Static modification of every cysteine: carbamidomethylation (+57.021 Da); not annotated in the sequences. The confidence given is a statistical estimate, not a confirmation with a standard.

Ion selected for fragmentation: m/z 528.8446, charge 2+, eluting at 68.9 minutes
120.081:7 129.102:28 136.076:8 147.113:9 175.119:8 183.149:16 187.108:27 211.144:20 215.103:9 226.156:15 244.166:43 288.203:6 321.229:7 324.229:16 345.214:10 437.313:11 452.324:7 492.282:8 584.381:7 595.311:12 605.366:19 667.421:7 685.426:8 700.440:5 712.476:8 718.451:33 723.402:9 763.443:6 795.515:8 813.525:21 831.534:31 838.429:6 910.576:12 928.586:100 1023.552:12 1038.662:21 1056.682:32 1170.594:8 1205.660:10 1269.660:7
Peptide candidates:
* KPLILFTPK | 99%
Calculated mass: 1055.6743 Da | Precursor mass error: +0.3 ppm | Explained intensity: 76% | Cleavages seen: 8 of 8 | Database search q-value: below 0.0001 | Measured neutral mass: 1055.675 Da | Order not fixed by the main ion series: none
Identified fragments:
120.081 → immonium F
129.102 → y1-H2O
147.113 → y1
183.149 → PL-CO internal
211.144 → PL internal
226.156 → b2
244.166 → y2
321.229 → b3-H2O
324.229 → PLI internal
345.214 → y3
437.313 → PLIL internal
452.324 → b4
492.282 → y4
584.381 → PLILF internal
605.366 → y5
685.426 → PLILFT internal
700.440 → y6-H2O
712.476 → b6
718.451 → y6
795.515 → b7-H2O
813.525 → b7
831.534 → y7
910.576 → b8
928.586 → y8
1056.682 → precursor

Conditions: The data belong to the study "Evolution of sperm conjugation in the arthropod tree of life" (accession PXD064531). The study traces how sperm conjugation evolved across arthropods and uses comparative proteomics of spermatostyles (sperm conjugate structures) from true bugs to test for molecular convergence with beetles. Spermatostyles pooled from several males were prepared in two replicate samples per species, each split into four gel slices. The sample: organism: Cuerna striata; material: spermatostyles (pooled from several males); extract: SDS-PAGE gel slice, in-gel tryptic digest; fraction: gel slice 2. The sample was digested using trypsin. The measurements were made on Orbitrap Fusion Lumos.